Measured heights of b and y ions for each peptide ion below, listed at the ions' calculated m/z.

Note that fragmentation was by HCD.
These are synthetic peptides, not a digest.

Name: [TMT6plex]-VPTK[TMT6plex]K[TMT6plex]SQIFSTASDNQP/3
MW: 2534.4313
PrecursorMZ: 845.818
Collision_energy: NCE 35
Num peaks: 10
116.071 59 y1
329.239 100 b1
728.976 43 b7^2
785.518 32 b8^2
859.053 47 b9^2
902.569 32 b10^2
953.092 28 b11^2
988.611 28 b12^2
1089.641 68 b14^2
1146.662 51 b15^2

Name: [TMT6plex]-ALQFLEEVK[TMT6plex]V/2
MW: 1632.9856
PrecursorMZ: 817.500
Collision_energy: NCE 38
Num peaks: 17
301.207 100 b1
414.291 74 b2
475.344 62 y2
542.350 77 b3
574.413 38 y3
689.418 47 b4
703.455 34 y4
758.961 28 b9^2
802.502 32 b5
832.498 34 y5
931.545 31 b6
945.582 26 y6
1060.588 46 b7
1092.650 26 y7
1159.656 23 b8
1220.709 17 y8
1333.793 12 y9

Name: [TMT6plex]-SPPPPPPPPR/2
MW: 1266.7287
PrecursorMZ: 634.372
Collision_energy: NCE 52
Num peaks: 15
175.119 39 y1
272.172 18 y2
282.169 26 y5^2
317.202 76 b1
330.695 26 y6^2
369.224 43 y3
379.221 5 y7^2
414.255 65 b2
466.277 98 y4
511.308 6 b3
563.330 100 y5
660.383 68 y6
757.436 47 y7
854.488 15 y8
951.541 6 y9

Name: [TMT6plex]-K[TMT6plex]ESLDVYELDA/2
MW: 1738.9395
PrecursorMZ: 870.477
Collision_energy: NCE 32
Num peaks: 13
205.082 6 y2
318.166 3 y3
516.310 100 b5^2
565.845 36 b6^2
587.428 2 b1
647.376 25 b7^2
711.898 42 b8^2
716.471 1 b2
768.440 6 b9^2
825.953 11 b10^2
1031.614 7 b5
1130.682 3 b6
1293.745 1 b7

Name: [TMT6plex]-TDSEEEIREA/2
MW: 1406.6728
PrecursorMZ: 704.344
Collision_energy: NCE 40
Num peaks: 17
219.098 4 y2
331.218 21 b1
375.199 19 y3
446.245 74 b2
488.283 100 y4
533.277 21 b3
595.299 22 b8^2
617.325 23 y5
659.820 7 b9^2
662.319 55 b4
746.368 21 y6
791.362 66 b5
875.411 6 y7
920.405 87 b6
962.443 55 y8
1033.489 10 b7
1077.469 10 y9